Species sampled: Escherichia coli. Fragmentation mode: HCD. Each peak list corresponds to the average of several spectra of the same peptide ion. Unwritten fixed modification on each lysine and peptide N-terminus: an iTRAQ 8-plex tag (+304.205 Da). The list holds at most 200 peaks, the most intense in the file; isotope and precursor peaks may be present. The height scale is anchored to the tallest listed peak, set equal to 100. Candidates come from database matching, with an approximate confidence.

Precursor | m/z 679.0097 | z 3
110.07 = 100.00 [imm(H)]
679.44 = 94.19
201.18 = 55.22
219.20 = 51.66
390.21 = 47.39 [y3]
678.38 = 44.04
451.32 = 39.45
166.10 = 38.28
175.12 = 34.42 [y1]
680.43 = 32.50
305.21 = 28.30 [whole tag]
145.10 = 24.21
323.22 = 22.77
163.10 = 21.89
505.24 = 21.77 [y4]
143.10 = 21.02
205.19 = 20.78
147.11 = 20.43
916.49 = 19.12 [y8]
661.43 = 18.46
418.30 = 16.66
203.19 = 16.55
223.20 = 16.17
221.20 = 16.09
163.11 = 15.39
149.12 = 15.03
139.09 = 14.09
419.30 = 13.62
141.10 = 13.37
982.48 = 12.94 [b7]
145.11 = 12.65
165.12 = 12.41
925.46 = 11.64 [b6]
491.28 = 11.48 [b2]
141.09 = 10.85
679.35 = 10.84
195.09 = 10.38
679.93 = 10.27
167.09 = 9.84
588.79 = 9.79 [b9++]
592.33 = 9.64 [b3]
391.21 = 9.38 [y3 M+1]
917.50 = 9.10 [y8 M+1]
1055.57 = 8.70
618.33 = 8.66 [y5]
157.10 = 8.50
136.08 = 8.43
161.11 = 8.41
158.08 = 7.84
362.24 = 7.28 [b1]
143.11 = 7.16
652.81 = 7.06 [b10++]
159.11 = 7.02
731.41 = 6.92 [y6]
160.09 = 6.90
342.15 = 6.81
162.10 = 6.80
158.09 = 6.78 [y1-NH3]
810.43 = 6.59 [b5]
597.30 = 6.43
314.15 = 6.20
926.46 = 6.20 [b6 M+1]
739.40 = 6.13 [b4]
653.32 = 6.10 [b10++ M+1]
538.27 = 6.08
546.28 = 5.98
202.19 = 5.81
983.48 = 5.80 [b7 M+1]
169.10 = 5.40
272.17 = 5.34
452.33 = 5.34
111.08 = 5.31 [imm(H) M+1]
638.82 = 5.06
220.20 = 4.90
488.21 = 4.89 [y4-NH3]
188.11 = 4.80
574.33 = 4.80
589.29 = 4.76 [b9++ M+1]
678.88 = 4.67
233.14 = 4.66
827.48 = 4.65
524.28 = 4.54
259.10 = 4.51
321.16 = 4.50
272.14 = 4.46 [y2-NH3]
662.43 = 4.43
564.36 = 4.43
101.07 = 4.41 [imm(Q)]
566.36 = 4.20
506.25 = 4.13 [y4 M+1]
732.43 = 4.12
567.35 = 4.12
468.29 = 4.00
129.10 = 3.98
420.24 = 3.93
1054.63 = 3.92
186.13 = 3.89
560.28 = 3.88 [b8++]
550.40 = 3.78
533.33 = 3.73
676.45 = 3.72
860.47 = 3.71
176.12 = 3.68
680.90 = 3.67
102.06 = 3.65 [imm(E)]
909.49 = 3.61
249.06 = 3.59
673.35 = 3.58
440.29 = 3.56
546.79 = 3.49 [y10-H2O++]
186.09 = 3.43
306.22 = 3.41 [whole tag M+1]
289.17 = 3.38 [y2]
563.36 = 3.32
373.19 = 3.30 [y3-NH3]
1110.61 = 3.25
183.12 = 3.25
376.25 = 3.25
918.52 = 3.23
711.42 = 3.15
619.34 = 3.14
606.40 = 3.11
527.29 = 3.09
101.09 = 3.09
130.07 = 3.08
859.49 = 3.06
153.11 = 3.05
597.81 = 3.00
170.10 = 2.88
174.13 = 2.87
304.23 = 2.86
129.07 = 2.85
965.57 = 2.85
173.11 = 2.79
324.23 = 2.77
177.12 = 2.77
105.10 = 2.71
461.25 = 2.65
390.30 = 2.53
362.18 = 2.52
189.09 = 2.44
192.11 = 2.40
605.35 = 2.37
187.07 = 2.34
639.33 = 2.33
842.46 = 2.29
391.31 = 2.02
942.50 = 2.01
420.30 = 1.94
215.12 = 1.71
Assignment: GETFADGHGQLLN[Deamidated]TNR, firm, 99%
Modified residues: deamidation on N13 | Molecular formula: C79[13C]7H135N26[15N]O30 | Theoretical neutral mass: 2034.0073 Da | Cleavages seen: 15 of 15 | Source protein: Respiratory nitrate reductase 1 alpha chain (narG, P09152) | Position in protein: 15-30 | Organism: Escherichia coli | Stretches of unproven order: none